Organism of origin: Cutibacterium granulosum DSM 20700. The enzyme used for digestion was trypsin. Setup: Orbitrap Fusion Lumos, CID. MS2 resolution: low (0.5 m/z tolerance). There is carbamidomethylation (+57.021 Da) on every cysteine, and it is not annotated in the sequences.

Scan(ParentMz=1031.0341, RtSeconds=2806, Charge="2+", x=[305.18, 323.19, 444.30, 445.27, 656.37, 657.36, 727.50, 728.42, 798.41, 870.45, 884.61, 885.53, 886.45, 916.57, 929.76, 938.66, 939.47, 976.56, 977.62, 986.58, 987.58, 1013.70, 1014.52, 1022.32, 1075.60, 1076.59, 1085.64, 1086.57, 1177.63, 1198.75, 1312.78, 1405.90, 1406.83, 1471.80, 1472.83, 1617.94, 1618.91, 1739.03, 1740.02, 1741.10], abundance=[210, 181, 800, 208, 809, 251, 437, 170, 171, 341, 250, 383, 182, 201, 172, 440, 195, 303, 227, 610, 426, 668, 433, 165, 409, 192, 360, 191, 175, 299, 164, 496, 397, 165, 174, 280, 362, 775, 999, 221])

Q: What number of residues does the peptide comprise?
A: A total of 20 residues.

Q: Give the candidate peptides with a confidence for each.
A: GQHPGLCLLVTSAAPDTPAR (confidence 99%)

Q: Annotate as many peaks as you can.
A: b3-H2O (305.18) | b3 (323.19) | y4 (444.30) | y4 13C (445.27) | y6 (656.37) | y6 13C (657.36) | y7 (727.50) | y7 13C (728.42) | y8 (798.41) | y17(2+) (870.45) | y9 (885.53) | y9 13C (886.45) | y18-H2O(2+) (929.76) | y18(2+) (938.66) | b9 (976.56) | b9 13C (977.62) | y10 (986.58) | y10 13C (987.58) | prec-H2O(2+) (1022.32) | b10 (1075.60) | b10 13C (1076.59) | y11 (1085.64) | y11 13C (1086.57) | y12 (1198.75) | b14 (1405.90) | b14 13C (1406.83) | y14 (1471.80) | y14 13C (1472.83) | b16 (1617.94) | y17 (1739.03) | y17 13C (1740.02)

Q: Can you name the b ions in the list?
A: b3, b9, b10, b14 and b16.

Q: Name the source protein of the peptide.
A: ATP-dependent DNA helicase RecG (L860_02995, A0A9X5LWK1), residues 658 to 677; the same sequence is also encoded elsewhere (other genes: 1).